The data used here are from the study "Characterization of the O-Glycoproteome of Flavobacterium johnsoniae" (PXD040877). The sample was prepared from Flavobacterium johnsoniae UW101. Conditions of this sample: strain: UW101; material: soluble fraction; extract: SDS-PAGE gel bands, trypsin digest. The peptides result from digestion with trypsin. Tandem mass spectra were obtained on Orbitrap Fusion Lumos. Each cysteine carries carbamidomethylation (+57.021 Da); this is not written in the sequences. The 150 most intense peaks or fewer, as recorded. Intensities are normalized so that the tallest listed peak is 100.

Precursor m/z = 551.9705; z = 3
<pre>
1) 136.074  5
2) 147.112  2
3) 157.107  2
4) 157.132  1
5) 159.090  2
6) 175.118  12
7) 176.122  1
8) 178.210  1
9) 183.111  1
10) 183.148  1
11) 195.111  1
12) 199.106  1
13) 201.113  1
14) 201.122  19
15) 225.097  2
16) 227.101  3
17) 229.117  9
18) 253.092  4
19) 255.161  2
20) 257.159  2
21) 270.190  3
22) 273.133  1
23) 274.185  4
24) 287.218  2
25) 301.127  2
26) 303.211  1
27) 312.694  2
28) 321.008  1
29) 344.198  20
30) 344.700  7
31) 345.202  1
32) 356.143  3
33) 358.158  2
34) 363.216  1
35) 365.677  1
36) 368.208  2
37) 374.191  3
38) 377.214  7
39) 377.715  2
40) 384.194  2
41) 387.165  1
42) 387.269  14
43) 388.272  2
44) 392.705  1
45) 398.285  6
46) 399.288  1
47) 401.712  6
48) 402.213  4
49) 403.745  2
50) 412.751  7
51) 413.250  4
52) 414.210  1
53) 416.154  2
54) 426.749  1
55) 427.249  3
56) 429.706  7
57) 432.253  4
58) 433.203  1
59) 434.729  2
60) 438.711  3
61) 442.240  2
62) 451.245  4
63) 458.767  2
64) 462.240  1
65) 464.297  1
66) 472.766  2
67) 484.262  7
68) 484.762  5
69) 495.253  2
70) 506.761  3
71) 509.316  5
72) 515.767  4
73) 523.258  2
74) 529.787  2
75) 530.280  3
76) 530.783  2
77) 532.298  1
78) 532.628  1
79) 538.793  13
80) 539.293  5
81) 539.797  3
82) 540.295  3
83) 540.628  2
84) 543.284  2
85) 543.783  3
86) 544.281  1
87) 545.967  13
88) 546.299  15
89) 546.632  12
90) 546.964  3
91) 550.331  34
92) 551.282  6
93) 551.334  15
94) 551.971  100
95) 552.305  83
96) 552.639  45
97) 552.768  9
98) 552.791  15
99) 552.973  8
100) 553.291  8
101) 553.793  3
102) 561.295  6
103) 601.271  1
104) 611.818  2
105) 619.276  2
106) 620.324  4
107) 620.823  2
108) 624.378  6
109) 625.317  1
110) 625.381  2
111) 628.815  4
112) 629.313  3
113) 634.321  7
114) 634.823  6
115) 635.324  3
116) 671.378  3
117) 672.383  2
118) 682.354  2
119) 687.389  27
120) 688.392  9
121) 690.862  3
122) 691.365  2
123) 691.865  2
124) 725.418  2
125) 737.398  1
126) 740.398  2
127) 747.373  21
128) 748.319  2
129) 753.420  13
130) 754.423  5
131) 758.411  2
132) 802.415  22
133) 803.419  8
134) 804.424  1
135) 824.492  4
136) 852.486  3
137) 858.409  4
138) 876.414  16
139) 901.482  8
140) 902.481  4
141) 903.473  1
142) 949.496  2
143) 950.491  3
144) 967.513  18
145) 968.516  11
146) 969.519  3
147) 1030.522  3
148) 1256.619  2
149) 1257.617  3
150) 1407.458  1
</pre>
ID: RIKPEEVDHYIVR 99%
Chemical formula: C74H120N22O21 | Precursor error: -6.1 ppm | Intensity explained: 76% | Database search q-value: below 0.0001 | Protein match: Glucose-6-phosphate 1-dehydrogenase (zwf, A5FAH4) | Measured neutral mass: 1652.890 Da
Fragment assignments: Imm-Y (136.074) | y1-H2O (157.107) | y1 (175.118) | y1 isotope (176.122) | PE-CO internal (199.106) | EV-CO internal (201.122) | DH-CO internal (225.097) | PE internal (227.101) | EV internal (229.117) | DH internal (253.092) | y2-NH3 (257.159) | b2 (270.190) | HY-CO internal (273.133) | y2 (274.185) | HY internal (301.127) | b5^2+ (312.694) | y5^2+ (344.198) | y5^2+ isotope (344.700) | y5^2+ 2nd isotope (345.202) | PEE internal (356.143) | EEV internal (358.158) | b6-H2O^2+ (368.208) | b6^2+ (377.214) | b6^2+ isotope (377.715) | y3 (387.269) | y3 isotope (388.272) | y6-H2O^2+ (392.705) | b3 (398.285) | b3 isotope (399.288) | y6^2+ (401.712) | y6^2+ isotope (402.213) | HYI internal (414.210) | DHY internal (416.154) | b7^2+ (426.749) | y7-H2O^2+ (442.240) | y7^2+ (451.245) | y11^3+ (462.240) | b8^2+ (484.262) | b8^2+ isotope (484.762) | y8-H2O^2+ (506.761) | y8^2+ (515.767) | b9-H2O^2+ (543.783) | b9-H2O^2+ isotope (544.281) | precursor-H2O^3+ (545.967) | precursor-NH3^3+ (546.299) | precursor-NH3^3+ isotope (546.632) | precursor-NH3^3+ 2nd isotope (546.964) | y4 (550.331) | y4 isotope (551.334) | precursor^3+ (551.971) | precursor^3+ isotope (552.305) | precursor^3+ 2nd isotope (552.639) | precursor^3+ 3rd isotope (552.973) | b5 (624.378) | b10-H2O^2+ (625.317) | b5 isotope (625.381) | y10^2+ (628.815) | y10^2+ isotope (629.313) | b10^2+ (634.321) | b10^2+ isotope (634.823) | b10^2+ 2nd isotope (635.324) | b11-NH3^2+ (682.354) | y5 (687.389) | y5 isotope (688.392) | b11^2+ (690.862) | b11^2+ isotope (691.365) | b11^2+ 2nd isotope (691.865) | b12^2+ (740.398) | b6 (753.420) | b6 isotope (754.423) | y6 (802.415) | y6 isotope (803.419) | y6 2nd isotope (804.424) | a7 (824.492) | b7 (852.486) | y7 (901.482) | y7 isotope (902.481) | b8-H2O (949.496) | b8-NH3 (950.491) | b8 (967.513) | b8 isotope (968.516) | b8 2nd isotope (969.519) | y8 (1030.522) | y10 (1256.619) | y10 isotope (1257.617)